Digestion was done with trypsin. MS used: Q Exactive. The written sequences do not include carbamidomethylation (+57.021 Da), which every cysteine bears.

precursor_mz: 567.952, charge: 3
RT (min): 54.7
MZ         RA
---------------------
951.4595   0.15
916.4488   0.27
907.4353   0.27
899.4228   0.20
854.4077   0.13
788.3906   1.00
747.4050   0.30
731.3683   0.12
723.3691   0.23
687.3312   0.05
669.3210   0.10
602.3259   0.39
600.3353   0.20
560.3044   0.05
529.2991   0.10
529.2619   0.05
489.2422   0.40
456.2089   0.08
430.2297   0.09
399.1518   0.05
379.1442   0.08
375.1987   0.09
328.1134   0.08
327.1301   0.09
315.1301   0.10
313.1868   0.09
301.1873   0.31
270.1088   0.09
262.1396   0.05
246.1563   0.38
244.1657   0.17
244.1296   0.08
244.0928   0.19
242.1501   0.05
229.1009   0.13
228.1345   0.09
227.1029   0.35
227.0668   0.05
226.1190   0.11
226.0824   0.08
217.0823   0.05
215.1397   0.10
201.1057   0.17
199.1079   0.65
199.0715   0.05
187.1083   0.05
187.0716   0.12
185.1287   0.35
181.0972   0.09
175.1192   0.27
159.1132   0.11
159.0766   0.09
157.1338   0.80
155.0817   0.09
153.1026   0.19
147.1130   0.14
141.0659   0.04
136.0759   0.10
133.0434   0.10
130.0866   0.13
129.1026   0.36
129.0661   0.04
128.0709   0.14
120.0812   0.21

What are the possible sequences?
ALQDTASVQGELNEAR
Certainty: 99%
Alternatives: -

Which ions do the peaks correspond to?
141.0659 [int(AS-H2O)], 157.1338 [a2], 159.0766 [int(AS)], 159.1132 [int(SV-CO)], 175.1192 [y1], 185.1287 [b2], 187.0716 [int(GE)], 187.1083 [int(SV)], 199.0715 [int(DT-H2O)], 217.0823 [int(DT)], 228.1345 [int(VQ)], 242.1501 [int(LQ)], 244.0928 [int(QD)], 246.1563 [y2], 313.1868 [b3], 315.1301 [int(QGE)], 375.1987 [y3], 489.2422 [y4], 529.2619 [b5], 602.3259 [y5], 669.3210 [b7-H2O], 687.3312 [b7], 731.3683 [y6], 788.3906 [y7], 899.4228 [y8-NH3], 916.4488 [y8]

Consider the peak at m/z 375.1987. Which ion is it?
Identity of m/z 375.1987: y3 - the last 3 residues (EAR), charge 1+.

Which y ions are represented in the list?
y1, y2, y3, y4, y5, y6, y7 and y8.